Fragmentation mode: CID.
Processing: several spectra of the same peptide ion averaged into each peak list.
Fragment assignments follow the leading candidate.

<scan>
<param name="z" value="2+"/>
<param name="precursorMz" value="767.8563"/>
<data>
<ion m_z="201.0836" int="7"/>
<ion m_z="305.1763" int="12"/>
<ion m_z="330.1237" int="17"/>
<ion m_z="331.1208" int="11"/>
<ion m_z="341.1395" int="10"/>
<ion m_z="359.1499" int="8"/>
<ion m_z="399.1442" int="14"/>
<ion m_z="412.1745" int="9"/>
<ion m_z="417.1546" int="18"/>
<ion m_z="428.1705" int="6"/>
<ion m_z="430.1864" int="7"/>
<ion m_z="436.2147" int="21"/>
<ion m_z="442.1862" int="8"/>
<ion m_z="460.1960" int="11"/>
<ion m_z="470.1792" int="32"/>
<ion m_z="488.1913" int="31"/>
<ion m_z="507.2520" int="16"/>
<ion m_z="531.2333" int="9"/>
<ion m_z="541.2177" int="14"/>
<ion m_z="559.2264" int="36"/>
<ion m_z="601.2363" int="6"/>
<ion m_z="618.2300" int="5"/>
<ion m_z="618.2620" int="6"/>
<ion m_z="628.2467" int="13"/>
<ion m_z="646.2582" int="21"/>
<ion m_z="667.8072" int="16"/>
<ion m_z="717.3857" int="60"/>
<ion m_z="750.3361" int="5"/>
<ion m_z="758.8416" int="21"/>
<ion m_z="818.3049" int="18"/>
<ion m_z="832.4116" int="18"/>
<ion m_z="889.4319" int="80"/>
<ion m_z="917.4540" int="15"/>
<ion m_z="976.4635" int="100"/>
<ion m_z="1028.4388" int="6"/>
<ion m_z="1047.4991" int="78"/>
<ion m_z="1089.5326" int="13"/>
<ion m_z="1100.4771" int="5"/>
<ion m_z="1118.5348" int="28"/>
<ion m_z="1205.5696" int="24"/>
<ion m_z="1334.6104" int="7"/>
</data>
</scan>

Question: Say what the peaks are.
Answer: 201.0836 [b(2)]; 305.1763 [y(3)]; 330.1237 [b(3)]; 331.1208 [ASGD internal]; 359.1499 [ESAA internal]; 399.1442 [b(4)-H2O]; 417.1546 [b(4)]; 436.2147 [y(4)]; 460.1960 [a(5)]; 470.1792 [b(5)-H2O]; 488.1913 [b(5)]; 507.2520 [y(5)]; 531.2333 [a(6)]; 541.2177 [b(6)-H2O]; 559.2264 [b(6)]; 618.2620 [a(7)]; 628.2467 [b(7)-H2O]; 646.2582 [b(7)]; 667.8072 [y(14)++]; 717.3857 [y(7)]; 758.8416 [prec-H2O++]; 818.3049 [b(9)]; 832.4116 [y(8)]; 889.4319 [y(9)]; 976.4635 [y(10)]; 1028.4388 [b(11)]; 1047.4991 [y(11)]; 1118.5348 [y(12)]; 1205.5696 [y(13)]; 1334.6104 [y(14)]

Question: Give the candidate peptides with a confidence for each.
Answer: AEESAASGDPLAMASK
P(correct): 99%

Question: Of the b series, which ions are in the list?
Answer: b2, b3, b4, b5, b6, b7, b9 and b11.